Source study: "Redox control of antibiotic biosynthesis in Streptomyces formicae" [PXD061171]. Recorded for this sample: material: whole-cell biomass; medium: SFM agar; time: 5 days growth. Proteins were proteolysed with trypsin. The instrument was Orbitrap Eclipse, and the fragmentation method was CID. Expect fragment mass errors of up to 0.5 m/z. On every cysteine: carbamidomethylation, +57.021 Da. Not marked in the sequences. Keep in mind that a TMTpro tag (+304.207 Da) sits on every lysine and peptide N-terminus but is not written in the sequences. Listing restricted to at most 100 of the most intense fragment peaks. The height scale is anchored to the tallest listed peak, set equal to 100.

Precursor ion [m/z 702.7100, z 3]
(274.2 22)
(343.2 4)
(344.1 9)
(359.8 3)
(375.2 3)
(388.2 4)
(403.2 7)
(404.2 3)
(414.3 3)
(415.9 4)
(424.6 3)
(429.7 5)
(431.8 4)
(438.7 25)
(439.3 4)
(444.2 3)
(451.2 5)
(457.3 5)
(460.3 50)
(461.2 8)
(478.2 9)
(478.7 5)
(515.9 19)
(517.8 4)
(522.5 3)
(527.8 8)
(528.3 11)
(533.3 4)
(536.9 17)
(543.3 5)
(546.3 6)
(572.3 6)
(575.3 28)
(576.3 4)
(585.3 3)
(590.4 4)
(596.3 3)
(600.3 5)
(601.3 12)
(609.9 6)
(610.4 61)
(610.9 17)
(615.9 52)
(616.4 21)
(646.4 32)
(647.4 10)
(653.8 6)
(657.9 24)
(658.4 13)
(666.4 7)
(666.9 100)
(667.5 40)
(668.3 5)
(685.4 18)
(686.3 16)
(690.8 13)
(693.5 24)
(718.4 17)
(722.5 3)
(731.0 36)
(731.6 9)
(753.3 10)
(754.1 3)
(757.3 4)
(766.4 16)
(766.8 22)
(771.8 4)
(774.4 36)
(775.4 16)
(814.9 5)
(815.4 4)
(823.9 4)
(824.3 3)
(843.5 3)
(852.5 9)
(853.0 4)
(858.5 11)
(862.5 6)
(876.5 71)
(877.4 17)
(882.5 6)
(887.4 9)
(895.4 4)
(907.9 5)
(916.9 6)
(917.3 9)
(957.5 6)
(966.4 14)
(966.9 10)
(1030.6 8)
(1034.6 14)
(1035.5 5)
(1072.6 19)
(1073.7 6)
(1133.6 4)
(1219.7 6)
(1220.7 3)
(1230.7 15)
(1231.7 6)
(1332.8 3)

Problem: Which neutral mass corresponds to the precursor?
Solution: Result 2105.108 Da; calc: (m/z − 1.00728) × 3.

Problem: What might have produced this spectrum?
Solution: DLGGAGTPVFLAGADGEVR - 0.99

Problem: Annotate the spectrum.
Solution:
m/z 274.2: y2
m/z 403.2: y3
m/z 460.3: y4
m/z 575.3: y5
m/z 646.4: y6
m/z 774.4: y8
m/z 887.4: y9
m/z 444.2: y9²⁺
m/z 1034.6: y10
m/z 517.8: y10²⁺
m/z 1133.6: y11
m/z 1230.7: y12
m/z 615.9: y12²⁺
m/z 666.4: y13²⁺
m/z 533.3: b2
m/z 590.4: b3
m/z 718.4: b5
m/z 876.5: b7
m/z 1072.6: b9
m/z 536.9: b9²⁺
m/z 1219.7: b10
m/z 610.4: b10²⁺
m/z 1332.8: b11
m/z 766.8: b14²⁺
m/z 823.9: b15²⁺
m/z 852.5: b16²⁺
m/z 917.3: b17²⁺
m/z 966.9: b18²⁺
m/z 685.4: y7-H2O
m/z 572.3: b3-H2O
m/z 858.5: b7-H2O
m/z 601.3: b10-H2O²⁺
m/z 693.5: b12-H2O²⁺
m/z 461.2: y4 13C
m/z 576.3: y5 13C
m/z 877.4: b7 13C
m/z 1035.5: y10 13C
m/z 1073.7: b9 13C
m/z 1220.7: b10 13C
m/z 1231.7: y12 13C

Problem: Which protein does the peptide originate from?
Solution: Cytidine deaminase (KY5_2649c, A0A291Q856), residues 93 to 111.

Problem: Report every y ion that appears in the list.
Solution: y2, y3, y4, y5, y6, y8, y9, y10, y11, y12 and y13.

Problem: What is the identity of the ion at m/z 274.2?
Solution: The m/z 274.2 peak is y2, meaning the last 2 residues (VR), charge 1+.